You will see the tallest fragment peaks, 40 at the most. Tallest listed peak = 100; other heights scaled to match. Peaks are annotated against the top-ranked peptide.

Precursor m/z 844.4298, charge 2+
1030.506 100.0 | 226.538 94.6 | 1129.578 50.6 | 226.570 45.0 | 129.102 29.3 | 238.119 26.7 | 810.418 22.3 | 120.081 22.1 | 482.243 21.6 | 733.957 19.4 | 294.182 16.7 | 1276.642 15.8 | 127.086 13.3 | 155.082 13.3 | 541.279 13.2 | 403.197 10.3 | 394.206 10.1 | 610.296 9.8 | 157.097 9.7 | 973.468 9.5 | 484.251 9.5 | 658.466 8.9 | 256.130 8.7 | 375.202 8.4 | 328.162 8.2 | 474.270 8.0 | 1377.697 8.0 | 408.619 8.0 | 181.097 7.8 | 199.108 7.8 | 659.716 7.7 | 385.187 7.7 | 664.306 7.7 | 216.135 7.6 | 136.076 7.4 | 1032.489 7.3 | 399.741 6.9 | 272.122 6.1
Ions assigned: y2 +FK (294.182), y4 +GM (482.243), y5 +Q (610.296), y7 +SL (810.418), y8 +Y (973.468), y9 +G (1030.506), y10 +V (1129.578), y11 +F (1276.642), y12 +T (1377.697), b2 +GV (157.097), b5-H2O (394.206), b6-H2O (541.279), a2 (129.102), int(GP-CO) (127.086), int(GP) (155.082), int(PT-H2O) (181.097), int(PT) (199.108), int(GPT-H2O) (238.119), int(GPT) (256.130), int(GPTF) (403.197), Imm-F (120.081), Imm-Y (136.076)
Possible peptides:
* GVGPTFVGYSLQGMFK (99%)
Molecular formula: C79H118N18O21S | Monoisotopic mass: 1686.8440 Da | Share of listed intensity explained: 62% | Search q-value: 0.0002 | Stretches of unproven order: G1-V2, G3-P4, S10-L11, G13-M14, F15-K16

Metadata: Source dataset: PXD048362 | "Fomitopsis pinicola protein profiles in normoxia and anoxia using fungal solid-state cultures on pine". Sample source (organism): Fomitopsis pinicola. Shotgun proteomics compared the brown-rot fungus Fomitopsis pinicola grown in solid-state culture on pine wood under normoxia (air) and anoxia (nitrogen). The aim was to characterise the molecular changes, including wood-degrading enzymes, induced by each atmosphere. Proteins were proteolysed with trypsin. The instrument in this experiment was Orbitrap Exploris 480.